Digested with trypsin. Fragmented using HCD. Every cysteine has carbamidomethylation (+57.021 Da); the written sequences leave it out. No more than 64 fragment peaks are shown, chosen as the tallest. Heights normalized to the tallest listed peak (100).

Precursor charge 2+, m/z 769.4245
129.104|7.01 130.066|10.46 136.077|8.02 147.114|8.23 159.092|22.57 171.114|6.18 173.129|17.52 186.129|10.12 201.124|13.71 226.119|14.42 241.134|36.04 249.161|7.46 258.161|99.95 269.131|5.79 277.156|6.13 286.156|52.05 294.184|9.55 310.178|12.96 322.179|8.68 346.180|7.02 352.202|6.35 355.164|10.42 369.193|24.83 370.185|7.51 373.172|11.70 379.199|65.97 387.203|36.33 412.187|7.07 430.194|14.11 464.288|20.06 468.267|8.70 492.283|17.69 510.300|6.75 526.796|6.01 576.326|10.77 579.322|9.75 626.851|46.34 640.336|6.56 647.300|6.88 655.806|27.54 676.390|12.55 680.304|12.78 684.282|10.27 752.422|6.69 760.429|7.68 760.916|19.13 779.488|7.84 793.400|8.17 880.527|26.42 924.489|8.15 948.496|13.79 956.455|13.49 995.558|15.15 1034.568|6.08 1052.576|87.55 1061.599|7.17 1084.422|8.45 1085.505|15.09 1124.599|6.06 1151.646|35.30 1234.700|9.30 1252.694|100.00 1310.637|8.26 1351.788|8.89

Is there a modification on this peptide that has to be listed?
Nope.

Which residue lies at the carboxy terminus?
Lysine (K)

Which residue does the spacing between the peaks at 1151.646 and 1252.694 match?
The residue mass of threonine (T) is 101.048, which matches the gap of 101.048.

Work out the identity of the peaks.
y1 at 147.114; y2 at 310.178; y6 at 779.488; y7 at 880.527; y8 at 995.558; y9 at 1052.576; y9²⁺ at 526.796; y10 at 1151.646; y10²⁺ at 576.326; y11 at 1252.694; y11²⁺ at 626.851; y12²⁺ at 676.390; b2 at 286.156; b3 at 387.203; y1-H2O at 129.104; y9-H2O at 1034.568; b3-H2O at 369.193; b4-H2O at 468.267; a2 at 258.161; prec-NH3²⁺ at 760.916; int VT-CO at 173.129; int VT at 201.124; int IY-CO at 249.161; int IY at 277.156; int TVGD at 373.172; immonium Y at 136.077; immonium W at 159.092

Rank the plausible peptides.
WVTVGDTSLRIYK
Probability: 99%